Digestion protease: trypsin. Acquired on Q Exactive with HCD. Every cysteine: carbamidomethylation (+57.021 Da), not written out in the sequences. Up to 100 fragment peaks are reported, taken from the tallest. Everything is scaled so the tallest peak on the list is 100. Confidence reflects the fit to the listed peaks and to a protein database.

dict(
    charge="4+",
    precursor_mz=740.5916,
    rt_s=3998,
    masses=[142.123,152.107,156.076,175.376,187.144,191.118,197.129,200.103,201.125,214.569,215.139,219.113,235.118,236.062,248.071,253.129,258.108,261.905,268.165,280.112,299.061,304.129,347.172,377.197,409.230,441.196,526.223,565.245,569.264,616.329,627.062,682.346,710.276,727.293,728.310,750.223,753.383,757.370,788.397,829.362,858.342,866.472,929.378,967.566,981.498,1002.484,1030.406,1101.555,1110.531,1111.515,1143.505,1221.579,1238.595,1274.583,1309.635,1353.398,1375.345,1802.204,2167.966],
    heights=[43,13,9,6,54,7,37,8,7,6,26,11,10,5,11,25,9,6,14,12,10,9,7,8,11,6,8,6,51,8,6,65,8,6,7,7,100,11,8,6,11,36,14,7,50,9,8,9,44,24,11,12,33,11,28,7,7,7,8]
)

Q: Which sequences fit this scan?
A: LTAMATHSESNLSCFAQEDIAICRPH (secure, 99%)

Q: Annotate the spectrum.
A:
y1: 156.076
a2: 187.144
internal FA-CO: 191.118
b2-H2O: 197.129
internal AQ: 200.103
internal LS: 201.125
b2: 215.139
internal FA: 219.113
y2-H2O: 235.118
internal SC: 248.071
y2: 253.129
internal QE: 258.108
b3-H2O: 268.165
internal FAQ: 347.172
y6 2+: 377.197
y3: 409.230
y4: 569.264
y5: 682.346
y6: 753.383
y7: 866.472
y8: 981.498
y9: 1110.531
b11: 1143.505
y10-NH3: 1221.579
y10: 1238.595
y11: 1309.635

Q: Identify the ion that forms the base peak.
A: Identity of m/z 753.383: y6 - the last 6 residues (AICRPH), charge 1+.

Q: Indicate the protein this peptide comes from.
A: Protein 4.2 (EPB42, P16452), residues 564 to 589.

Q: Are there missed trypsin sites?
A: Missed cleavages: none.

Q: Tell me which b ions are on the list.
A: b2 and b11.